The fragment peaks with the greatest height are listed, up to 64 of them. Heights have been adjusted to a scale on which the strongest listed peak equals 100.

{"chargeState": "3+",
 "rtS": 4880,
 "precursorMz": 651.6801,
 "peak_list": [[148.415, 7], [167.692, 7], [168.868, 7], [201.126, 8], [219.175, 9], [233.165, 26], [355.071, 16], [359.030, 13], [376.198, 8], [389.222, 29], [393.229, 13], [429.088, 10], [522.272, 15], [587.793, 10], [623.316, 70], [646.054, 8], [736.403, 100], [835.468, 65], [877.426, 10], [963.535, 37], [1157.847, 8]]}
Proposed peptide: FIQVC(+57.02)TQLQVLTEAFR
Confidence: 99%
Other contenders: none
Modified residues: carbamidomethylation on C5 | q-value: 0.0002 | Organism: Homo sapiens | Precursor neutral mass: 1952.018 Da | Order taken from the database: F1-Q3, V4-Q7, A14-R16
Matched peaks:
mz,ion
233.17,a2
376.20,y3-NH3
389.22,b3
393.23,y3
522.27,y4
623.32,y5
736.40,y6
835.47,y7
877.43,b7
963.54,y8

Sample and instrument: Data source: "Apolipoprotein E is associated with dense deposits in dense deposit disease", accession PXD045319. The sample under study is from Homo sapiens. Conditions of this sample: material: laser-microdissected glomeruli (FFPE kidney biopsy); clinical group: C3 glomerulonephritis. The proteins were cleaved with trypsin.